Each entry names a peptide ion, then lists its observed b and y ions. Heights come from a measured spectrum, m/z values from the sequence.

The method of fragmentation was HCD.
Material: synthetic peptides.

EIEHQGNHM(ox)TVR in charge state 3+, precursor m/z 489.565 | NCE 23
175.119 58 y1
243.134 154 b2
330.168 135 y5++
372.177 19 b3
375.235 115 y3
387.190 19 y6++
415.701 154 y7++
473.212 96 b8++
479.730 192 y8++
509.235 38 b4
522.270 192 y4
546.730 58 b9++
548.259 461 y9++
612.781 999 y10++
637.294 38 b5
646.788 19 b11++
659.329 38 y5
669.323 38 y11++
808.358 38 b7
830.394 19 y7
958.452 19 y8

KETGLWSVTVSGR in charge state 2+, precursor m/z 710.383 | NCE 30
175.119 416 y1
258.145 166 b2
319.172 166 y3
359.193 83 b3
519.289 250 y5
529.298 250 b5
618.357 166 y6
705.389 750 y7
715.377 166 b6
891.468 999 y8
901.478 166 b8
1004.552 166 y9
1061.574 416 y10
1162.621 750 y11
1291.664 333 y12

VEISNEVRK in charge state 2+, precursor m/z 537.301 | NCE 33
229.118 889 b2
303.214 70 y2
342.202 50 b3
366.704 80 y6++
402.282 100 y3
423.246 450 y7++
487.767 240 y8++
645.368 220 y5
732.400 999 y6
845.484 959 y7
974.527 230 y8

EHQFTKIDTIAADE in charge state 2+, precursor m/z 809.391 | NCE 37
148.060 250 y1
263.087 539 y2
267.109 999 b2
395.167 500 b3
500.248 60 b8++
542.236 170 b4
643.283 170 b5
771.378 100 b6
884.462 70 b7
999.489 70 b8

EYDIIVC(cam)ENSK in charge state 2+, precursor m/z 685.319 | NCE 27
147.113 20 y1
234.145 30 y2
293.113 90 b2
348.188 60 y3
408.140 360 b3
425.210 20 y7++
477.230 80 y4
521.224 180 b4
634.308 60 b5
637.261 519 y5
733.377 20 b6
736.329 999 y6
849.413 979 y7
962.498 170 y8
1077.525 340 y9

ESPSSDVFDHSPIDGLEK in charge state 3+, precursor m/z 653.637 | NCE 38
147.113 370 y1
217.082 130 b2
276.155 300 y2
386.216 50 y7++
446.261 649 y4
498.261 150 y9++
561.288 330 y5
629.309 100 y11++
674.372 120 y6
678.843 40 y12++
736.357 50 y13++
771.425 999 y7
779.873 160 y14++
823.389 310 y15++
858.457 529 y8
995.516 220 y9
1110.543 120 y10
1257.611 180 y11

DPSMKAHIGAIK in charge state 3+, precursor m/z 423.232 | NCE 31
147.113 662 y1
213.087 186 b2
251.173 23 y5++
260.197 174 y2
300.119 105 b3
319.703 105 y6++
331.234 58 y3
355.221 93 y7++
384.179 58 b7++
388.255 546 y4
419.269 395 y8++
440.721 12 b8++
469.232 81 b9++
484.789 256 y9++
501.340 360 y5
504.750 93 b10++
528.305 999 y10++
576.832 163 y11++
630.292 23 b6
638.398 221 y6
709.436 372 y7
767.350 58 b7
837.531 163 y8
968.571 12 y9
1008.493 12 b10

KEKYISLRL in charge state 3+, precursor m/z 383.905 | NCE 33
258.145 50 b2
288.203 110 y2
386.240 30 b3
401.287 140 y3
488.319 999 y4
549.303 30 b4
601.403 180 y5
764.466 150 y6